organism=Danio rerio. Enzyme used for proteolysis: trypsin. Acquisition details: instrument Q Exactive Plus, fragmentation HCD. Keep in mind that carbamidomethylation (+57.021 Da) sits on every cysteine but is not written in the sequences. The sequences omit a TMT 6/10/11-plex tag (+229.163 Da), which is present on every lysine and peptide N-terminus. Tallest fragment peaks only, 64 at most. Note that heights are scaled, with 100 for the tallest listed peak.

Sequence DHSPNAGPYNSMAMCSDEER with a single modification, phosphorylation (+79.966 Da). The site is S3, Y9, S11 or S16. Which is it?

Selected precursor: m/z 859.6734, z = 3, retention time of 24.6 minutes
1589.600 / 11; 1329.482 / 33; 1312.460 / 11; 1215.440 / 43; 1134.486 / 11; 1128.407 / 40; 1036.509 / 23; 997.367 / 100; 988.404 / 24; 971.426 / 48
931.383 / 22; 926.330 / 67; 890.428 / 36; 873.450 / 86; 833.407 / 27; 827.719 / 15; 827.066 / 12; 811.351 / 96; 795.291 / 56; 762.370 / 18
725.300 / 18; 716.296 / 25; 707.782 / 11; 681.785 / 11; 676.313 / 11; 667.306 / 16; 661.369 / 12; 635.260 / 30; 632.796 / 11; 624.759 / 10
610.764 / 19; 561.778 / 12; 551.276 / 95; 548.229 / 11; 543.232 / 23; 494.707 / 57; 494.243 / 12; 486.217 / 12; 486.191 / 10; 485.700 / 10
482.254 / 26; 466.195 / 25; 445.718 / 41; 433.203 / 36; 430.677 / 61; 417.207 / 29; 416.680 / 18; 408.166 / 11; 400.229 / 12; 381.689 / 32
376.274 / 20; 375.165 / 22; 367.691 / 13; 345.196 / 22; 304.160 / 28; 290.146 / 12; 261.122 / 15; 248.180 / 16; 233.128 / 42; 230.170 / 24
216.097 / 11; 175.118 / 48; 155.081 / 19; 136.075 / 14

The modification sits at S3, so the peptide is DHS[+79.9663]PNAGPYNSMAMCSDEER. On the basis of b5 2+ at 430.677, b6 2+ at 466.195 and b7 2+ at 494.707, the site that fits is S3, not Y9. The site that agrees with b5 2+ at 430.677, b7 2+ at 494.707 and y10 at 1215.440 is S3 and not S11. S3, not S16, is consistent with b5 2+ at 430.677, y7 at 926.330 and y8 at 997.367.

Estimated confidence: 0.99
Peak annotations:
m/z 997.37: y8
m/z 551.28: b3-H3PO4
m/z 926.33: y7
m/z 430.68: b5 2+
m/z 494.71: b7 2+
m/z 795.29: y6
m/z 175.12: y1
m/z 1215.44: y10
m/z 233.13: internal PY-CO
m/z 445.72: b7-H3PO4 2+
m/z 1128.41: y9
m/z 433.20: y3
m/z 890.43: b7-H3PO4
m/z 1329.48: y11
m/z 381.69: b5-H3PO4 2+
m/z 635.26: y5
m/z 417.21: b6-H3PO4 2+
m/z 304.16: y2
m/z 833.41: b6-H3PO4
m/z 482.25: b2
m/z 716.30: b11-H2O 2+
m/z 466.20: b6 2+
m/z 230.17: cleaved tag
m/z 988.40: b7
m/z 543.23: b8 2+
m/z 931.38: b6
m/z 375.17: internal PYN
m/z 345.20: b1
m/z 155.08: internal GP
m/z 725.30: b11 2+
m/z 762.37: b5-H3PO4
m/z 261.12: internal PY
m/z 136.08: immonium Y
m/z 494.24: b8-H3PO4 2+
m/z 676.31: b11-H3PO4 2+
m/z 548.23: y4
m/z 632.80: b10-H3PO4 2+
m/z 681.79: b10 2+
m/z 1312.46: y11-NH3
m/z 1589.60: y13
m/z 624.76: b9 2+
m/z 485.70: b7-H2O 2+
m/z 486.19: b7-NH3 2+